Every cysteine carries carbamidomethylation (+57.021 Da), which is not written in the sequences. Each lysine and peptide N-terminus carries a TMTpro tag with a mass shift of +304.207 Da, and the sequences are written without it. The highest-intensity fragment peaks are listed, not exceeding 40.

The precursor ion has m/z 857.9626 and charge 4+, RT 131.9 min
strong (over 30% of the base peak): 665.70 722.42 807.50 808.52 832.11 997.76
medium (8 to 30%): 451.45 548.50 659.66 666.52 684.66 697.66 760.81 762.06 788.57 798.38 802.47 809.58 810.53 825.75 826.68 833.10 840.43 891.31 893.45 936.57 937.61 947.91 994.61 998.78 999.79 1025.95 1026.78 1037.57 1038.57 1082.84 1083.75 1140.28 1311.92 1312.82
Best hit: FIDPLAKEEENVGIDITEPLYMQR, probability 99%
Mods: only the fixed ones; Monoisotopic mass: 3427.8194 Da; Matched intensity: 37%; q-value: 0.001; Protein: DNA replication licensing factor MCM4 (MCM4, P33991); Organism: Homo sapiens
Peaks accounted for: 807.50 is y6+; 936.57 is y7+ +E; 1037.57 is y8+ +T; 697.66 is b7++; 891.31 is b10++ +EEE; 997.76 is b12++ +NV; 1082.84 is b14++ +GI; 1140.28 is b15++ +D; 1311.92 is b18++ +ITE; 808.52 is y6+ iso1; 937.61 is y7+ iso1; 1038.57 is y8+ iso1

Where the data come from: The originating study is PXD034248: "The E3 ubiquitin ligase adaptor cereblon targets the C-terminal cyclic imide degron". Source species: Homo sapiens. The protein sample was treated with trypsin for digestion. Fragmentation used: CID. Fragment m/z values are accurate only to about 0.5.